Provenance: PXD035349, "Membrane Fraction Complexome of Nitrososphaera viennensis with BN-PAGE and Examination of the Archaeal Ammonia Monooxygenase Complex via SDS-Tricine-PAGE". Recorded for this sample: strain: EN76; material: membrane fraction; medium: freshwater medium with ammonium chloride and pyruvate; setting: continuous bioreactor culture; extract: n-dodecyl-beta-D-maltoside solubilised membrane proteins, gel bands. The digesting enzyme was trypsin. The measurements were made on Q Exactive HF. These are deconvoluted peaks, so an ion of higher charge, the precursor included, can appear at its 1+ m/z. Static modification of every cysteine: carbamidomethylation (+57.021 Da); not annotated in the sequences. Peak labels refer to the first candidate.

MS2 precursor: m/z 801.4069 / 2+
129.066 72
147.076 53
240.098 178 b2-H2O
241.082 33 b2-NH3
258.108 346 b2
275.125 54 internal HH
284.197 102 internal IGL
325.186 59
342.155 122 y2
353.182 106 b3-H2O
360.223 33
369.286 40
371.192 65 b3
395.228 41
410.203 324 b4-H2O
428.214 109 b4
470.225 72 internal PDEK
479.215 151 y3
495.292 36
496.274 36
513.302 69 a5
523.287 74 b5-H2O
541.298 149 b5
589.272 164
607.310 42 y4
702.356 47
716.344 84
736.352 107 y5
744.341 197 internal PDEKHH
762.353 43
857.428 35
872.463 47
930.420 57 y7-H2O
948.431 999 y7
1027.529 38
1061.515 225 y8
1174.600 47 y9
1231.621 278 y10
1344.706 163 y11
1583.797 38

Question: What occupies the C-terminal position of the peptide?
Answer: W (tryptophan).

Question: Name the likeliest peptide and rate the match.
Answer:
#1 EQIGLIPDEKHHW (confidence 99%)

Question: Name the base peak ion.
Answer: Ion: y7. m/z: 948.431. Corresponds to the last 7 residues (PDEKHHW), charge 1+.

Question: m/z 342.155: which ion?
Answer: Assignment for m/z 342.155: y2, i.e. the last 2 residues (HW), charge 1+.

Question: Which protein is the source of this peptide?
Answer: Uncharacterized protein (NVIE_004540, A0A060HGB8), residues 70 to 82.